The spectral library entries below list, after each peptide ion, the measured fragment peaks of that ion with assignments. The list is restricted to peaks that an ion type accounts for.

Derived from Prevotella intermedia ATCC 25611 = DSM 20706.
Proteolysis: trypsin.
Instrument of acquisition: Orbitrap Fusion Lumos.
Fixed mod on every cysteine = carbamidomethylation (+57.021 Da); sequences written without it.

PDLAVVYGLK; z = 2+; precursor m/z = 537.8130
mz = 84.081 rel_int = 32 ion = imm. K-17
mz = 86.097 rel_int = 66 ion = imm. L/I
mz = 129.103 rel_int = 69 ion = y1-18
mz = 130.087 rel_int = 14 ion = y1-17
mz = 136.077 rel_int = 22 ion = imm. Y
mz = 147.114 rel_int = 38 ion = y1
mz = 185.093 rel_int = 42 ion = a2
mz = 213.089 rel_int = 100 ion = b2
mz = 260.199 rel_int = 10 ion = y2
mz = 317.221 rel_int = 28 ion = y3
mz = 320.163 rel_int = 12 ion = internal VYG
mz = 326.174 rel_int = 52 ion = b3
mz = 397.212 rel_int = 17 ion = b4
mz = 480.286 rel_int = 56 ion = y4
mz = 579.355 rel_int = 36 ion = y5
mz = 678.424 rel_int = 40 ion = y6
mz = 749.462 rel_int = 51 ion = y7
mz = 862.547 rel_int = 49 ion = y8
mz = 977.576 rel_int = 60 ion = y9
Assignment confidence: 99%

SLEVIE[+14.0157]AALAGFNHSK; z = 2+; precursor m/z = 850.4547
mz = 173.128 rel_int = 40 ion = a2
mz = 183.113 rel_int = 5 ion = b2-18
mz = 201.123 rel_int = 70 ion = b2
mz = 213.159 rel_int = 5 ion = internal VI
mz = 229.118 rel_int = 12 ion = internal EV
mz = 234.145 rel_int = 5 ion = y2
mz = 243.134 rel_int = 5 ion = internal LE
mz = 257.150 rel_int = 5 ion = internal IE[+14.0157]
mz = 312.155 rel_int = 5 ion = b3-18
mz = 328.187 rel_int = 5 ion = internal IE[+14.0157]A
mz = 330.166 rel_int = 100 ion = b3
mz = 342.202 rel_int = 9 ion = internal LEV
mz = 353.193 rel_int = 6 ion = y3-18
mz = 371.204 rel_int = 19 ion = y3
mz = 399.224 rel_int = 5 ion = internal IE[+14.0157]AA
mz = 401.240 rel_int = 11 ion = a4
mz = 411.224 rel_int = 11 ion = b4-18
mz = 429.234 rel_int = 46 ion = b4
mz = 468.220 rel_int = 5 ion = y4-17
mz = 485.247 rel_int = 16 ion = y4
mz = 524.308 rel_int = 5 ion = b5-18
mz = 542.319 rel_int = 8 ion = b5
mz = 632.315 rel_int = 7 ion = y5
mz = 672.312 rel_int = 6 ion = y6-17
mz = 689.336 rel_int = 36 ion = y6
mz = 743.350 rel_int = 7 ion = y7-17
mz = 760.373 rel_int = 41 ion = y7
mz = 827.451 rel_int = 5 ion = b8
mz = 873.456 rel_int = 29 ion = y8
mz = 927.471 rel_int = 6 ion = y9-17
mz = 944.494 rel_int = 41 ion = y9
mz = 998.506 rel_int = 8 ion = y10-17
mz = 1015.531 rel_int = 48 ion = y10
mz = 1140.577 rel_int = 6 ion = y11-18
mz = 1141.566 rel_int = 9 ion = y11-17
mz = 1158.588 rel_int = 60 ion = y11
mz = 1254.648 rel_int = 5 ion = y12-17
mz = 1271.671 rel_int = 36 ion = y12
mz = 1370.741 rel_int = 8 ion = y13
Assignment confidence: 90%